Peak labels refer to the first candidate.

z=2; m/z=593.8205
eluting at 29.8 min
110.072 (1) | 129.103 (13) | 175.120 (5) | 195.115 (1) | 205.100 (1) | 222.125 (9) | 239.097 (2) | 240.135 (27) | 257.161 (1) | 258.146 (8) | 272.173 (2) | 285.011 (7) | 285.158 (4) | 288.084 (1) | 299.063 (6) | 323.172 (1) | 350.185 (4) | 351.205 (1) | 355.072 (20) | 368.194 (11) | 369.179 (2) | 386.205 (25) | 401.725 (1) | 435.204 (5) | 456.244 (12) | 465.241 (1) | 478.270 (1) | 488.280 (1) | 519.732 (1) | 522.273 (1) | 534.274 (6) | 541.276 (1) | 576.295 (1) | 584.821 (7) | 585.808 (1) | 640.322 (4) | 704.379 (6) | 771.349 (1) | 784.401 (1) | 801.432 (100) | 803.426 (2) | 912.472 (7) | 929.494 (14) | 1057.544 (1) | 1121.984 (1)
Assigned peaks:
- 175.12: y1
- 240.14: b2-18
- 257.16: internal KQ
- 258.15: b2
- 368.19: b3-18
- 369.18: b3-17
- 386.21: b3
- 435.20: y3
- 456.24: y8-18(2+)
- 522.27: b5-18
- 534.27: y4
- 704.38: y6
- 784.40: y7-17
- 801.43: y7
- 912.47: y8-17
- 929.49: y8
Proposed peptides:
  EKQPGLVMER (confidence 99%)
Monoisotopic mass: 1185.6176 Da; Precursor mass error: +7.5 ppm; Explained intensity: 69%; Cleavages seen: 6 of 9; Measured neutral mass: 1185.626 Da

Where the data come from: Organism(s): Homo sapiens. The data were collected using HCD fragmentation.